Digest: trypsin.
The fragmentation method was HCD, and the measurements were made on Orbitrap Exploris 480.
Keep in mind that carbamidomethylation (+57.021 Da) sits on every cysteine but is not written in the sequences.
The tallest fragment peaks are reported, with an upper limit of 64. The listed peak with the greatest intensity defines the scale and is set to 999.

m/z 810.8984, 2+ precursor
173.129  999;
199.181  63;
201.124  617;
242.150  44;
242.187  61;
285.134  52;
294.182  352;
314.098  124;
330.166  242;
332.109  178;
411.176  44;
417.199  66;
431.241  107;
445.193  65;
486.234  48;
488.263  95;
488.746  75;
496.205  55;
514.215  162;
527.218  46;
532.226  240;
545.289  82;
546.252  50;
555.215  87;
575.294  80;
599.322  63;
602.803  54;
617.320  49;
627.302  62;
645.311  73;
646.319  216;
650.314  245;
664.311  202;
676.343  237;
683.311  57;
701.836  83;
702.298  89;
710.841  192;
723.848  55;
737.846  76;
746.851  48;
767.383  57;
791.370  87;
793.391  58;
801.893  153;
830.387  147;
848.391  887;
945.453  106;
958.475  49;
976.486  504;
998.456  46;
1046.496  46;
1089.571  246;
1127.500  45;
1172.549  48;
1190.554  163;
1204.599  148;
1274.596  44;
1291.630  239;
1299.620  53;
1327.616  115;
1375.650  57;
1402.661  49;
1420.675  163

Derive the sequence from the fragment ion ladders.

The uncharged mass of the precursor at m/z 810.8984 (2+) is 1619.782 Da.

y series, reading in from the C-terminus, initial value water plus a proton (19.018):
y2 294.182: +275.164 = a gap that fits F + K (order open)
y3 431.241: +137.059 = H
y4 488.263: +57.022 = G
y5 575.294: +87.031 = S
y6 676.343: +101.049 = T
y7 791.370: +115.027 = D
y8 848.391: +57.021 = G
y9 976.486: +128.095 = K
y10 1089.571: +113.085 = L/I
y11 1204.599: +115.028 = D
y12 1291.630: +87.031 = S
y13 1420.675: +129.045 = E
The gap from the last y ion to the whole peptide (MH+) is 200.11, which corresponds to a gap that fits L/I + S, or T + V (order open)

b ladder as read from the N-terminus, with a proton (1.007) as the base:
b2 201.124: +200.117 = a gap that fits L/I + S, or T + V (order open)
b3 330.166: +129.042 = E
b4 417.199: +87.033 = S
b5 532.226: +115.027 = D
b6 645.311: +113.085 = L/I
b(n) 945.453: +300.142 = a gap that fits H + Y, or N + W (order open)
b(n) 1046.496: +101.043 = T
b(n) 1190.554: +144.058 = a gap that fits G + S (order open)
b(n) 1327.616: +137.062 = H
Gap between the last b ion and the whole peptide (MH+, less water): 275.16 = a gap that fits F + K (order open)

Combined: {200.117}ESDLKGDTSGH{275.164}. These steps give only the mass of each gap. Leu and Ile weigh the same, so both are written L.

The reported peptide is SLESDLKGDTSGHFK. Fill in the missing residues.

Gap 200.117 -> SL (200.116)
Gap 275.164 -> FK (275.163)
Whole peptide: calculated 1619.779 Da, measured 1619.782.

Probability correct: 99%
Peak annotations: a2 at 173.129; b2 at 201.124; internal-LK at 242.187; internal-HF at 285.134; y2 at 294.182; internal-ESD-H2O at 314.098; b3 at 330.166; internal-ESD at 332.109; b4 at 417.199; y3 at 431.241; internal-LESD at 445.193; y4 at 488.263; y9++ at 488.746; b5-H2O at 514.215; b5 at 532.226; y10++ at 545.289; y5 at 575.294; y11++ at 602.803; a6 at 617.320; b6-H2O at 627.302; b6 at 645.311; y12++ at 646.319; b13++ at 664.311; y6 at 676.343; y13-H2O++ at 701.836; y13++ at 710.841; b14++ at 737.846; y14++ at 767.383; y7 at 791.370; parent-H2O++ at 801.893; y8-H2O at 830.387; y8 at 848.391; b9 at 945.453; y9-H2O at 958.475; y9 at 976.486; b10 at 1046.496; y10 at 1089.571; b12-H2O at 1172.549; b12 at 1190.554; y11 at 1204.599; y12-NH3 at 1274.596; y12 at 1291.630; a13 at 1299.620; b13 at 1327.616; y13-H2O at 1402.661; y13 at 1420.675